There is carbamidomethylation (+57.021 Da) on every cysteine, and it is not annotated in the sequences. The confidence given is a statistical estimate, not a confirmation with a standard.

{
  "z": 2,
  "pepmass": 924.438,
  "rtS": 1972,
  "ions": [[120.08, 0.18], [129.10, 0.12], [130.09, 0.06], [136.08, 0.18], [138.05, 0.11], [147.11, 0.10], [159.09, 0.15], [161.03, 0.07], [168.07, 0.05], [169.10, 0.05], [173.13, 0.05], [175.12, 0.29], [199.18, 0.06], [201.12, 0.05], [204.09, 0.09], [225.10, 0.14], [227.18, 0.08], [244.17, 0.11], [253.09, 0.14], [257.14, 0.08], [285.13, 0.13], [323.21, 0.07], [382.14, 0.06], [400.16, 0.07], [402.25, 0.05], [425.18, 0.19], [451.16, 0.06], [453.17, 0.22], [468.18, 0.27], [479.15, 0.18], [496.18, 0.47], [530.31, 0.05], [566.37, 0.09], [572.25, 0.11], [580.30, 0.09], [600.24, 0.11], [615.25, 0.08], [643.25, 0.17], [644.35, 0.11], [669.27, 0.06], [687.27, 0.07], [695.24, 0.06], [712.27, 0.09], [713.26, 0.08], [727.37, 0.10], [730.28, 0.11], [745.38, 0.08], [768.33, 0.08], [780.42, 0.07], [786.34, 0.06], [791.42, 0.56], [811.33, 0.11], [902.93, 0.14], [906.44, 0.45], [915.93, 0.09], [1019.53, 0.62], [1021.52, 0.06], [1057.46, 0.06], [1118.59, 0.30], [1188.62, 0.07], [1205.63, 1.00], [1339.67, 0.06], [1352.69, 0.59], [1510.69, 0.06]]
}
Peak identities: 175.12 (y1+ +R) | 402.25 (y3+ +NI) | 530.31 (y4+ +Q) | 644.35 (y5+ +N) | 791.42 (y6+ +F) | 906.44 (y7+ +D) | 1019.53 (y8+ +I) | 1118.59 (y9+ +V) | 1205.63 (y10+ +S) | 1352.69 (y11+ +F) | 745.38 (y12++ +H) | 496.18 (b4+) | 643.25 (b5+ +F) | 730.28 (b6+ +S) | 1057.46 (b9+ +VID) | 712.27 (b6-H2O+) | 811.33 (b7-H2O+) | 468.18 (a4+) | 615.25 (a5+) | 915.93 (p-NH3++) | 225.10 (internal DH-CO) | 253.09 (internal DH) | 257.14 (internal HF-CO) | 285.13 (internal HF) | 382.14 (internal EDH) | 400.16 (internal DHF) | 120.08 (imm. F)
Suggested sequence: (+43.01)-AEDHFSVIDFNQNIR (fairly confident)
Mods: carbamylation on the N-terminus
Chemical formula: C80H118N24O27
Bonds covered: 11 of 14
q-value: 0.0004
Protein match: Inter-alpha-trypsin inhibitor heavy chain H2 (ITIH2, P19823)
Position in protein: 342-356
Species: Homo sapiens
Measured neutral mass: 1846.861 Da

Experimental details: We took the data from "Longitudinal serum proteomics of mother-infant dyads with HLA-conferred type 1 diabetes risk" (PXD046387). Sample origin: Homo sapiens. Sample details: material: cord blood serum; clinical group: HLA-conferred type 1 diabetes risk; time: birth. Peptides were produced with trypsin as the protease. The peptide ions were fragmented by HCD; the mass spectrometer was Q Exactive HF.